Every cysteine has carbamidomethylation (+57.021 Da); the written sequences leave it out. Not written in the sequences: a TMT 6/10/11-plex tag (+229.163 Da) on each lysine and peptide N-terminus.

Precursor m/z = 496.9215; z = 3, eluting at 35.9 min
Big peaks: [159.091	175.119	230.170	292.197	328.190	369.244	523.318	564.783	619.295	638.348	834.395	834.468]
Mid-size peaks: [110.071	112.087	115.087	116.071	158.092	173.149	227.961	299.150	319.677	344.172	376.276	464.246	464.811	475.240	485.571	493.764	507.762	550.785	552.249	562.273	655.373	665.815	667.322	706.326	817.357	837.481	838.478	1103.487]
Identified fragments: y1 175.12; y3 475.24; y4 562.27; y5 619.30; y6 706.33; y10 1103.49; y10(2+) 552.25; b4 655.37; b4(2+) 328.19; b7(2+) 464.25; b8(2+) 507.76; b9(2+) 564.78; y1-NH3 158.09; y2-NH3 344.17; y7-NH3 817.36; b3-NH3 523.32; b4-NH3 638.35; b4-NH3(2+) 319.68; imm(R-NH3) 112.09; imm(W) 159.09; tag ion 230.17
Suggested sequence: RPGDQSGSNWR
Match confidence: high, 99%
Mods: only the fixed ones | Calculated monoisotopic mass: 1487.7432 Da | Share of listed intensity explained: 63% | Backbone bonds with an ion: 8 of 10 | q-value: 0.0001 | Organism: Drosophila melanogaster | Measured neutral mass: 1487.743 Da | Residues whose order the peaks leave open: P2-D4

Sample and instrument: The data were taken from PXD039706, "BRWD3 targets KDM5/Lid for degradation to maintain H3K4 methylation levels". The sample was obtained from Drosophila melanogaster. The study asks how the Cul4-DDB1 substrate receptor BRWD3 controls H3K4 methylation in Drosophila. Anti-HA immunoprecipitates from embryos expressing BRWD3-HA and from Oregon-R control embryos (three biological replicates each) were TMT-labelled, pooled and analysed together to find BRWD3 interactors. The sample: material: embryos; time: 18-24 h after egg laying; extract: anti-HA immunoprecipitation; mixed conditions: BRWD3-HA IP and Oregon-R control IP, 3 replicates each. The sample was digested using trypsin. Setup: Orbitrap Fusion, HCD.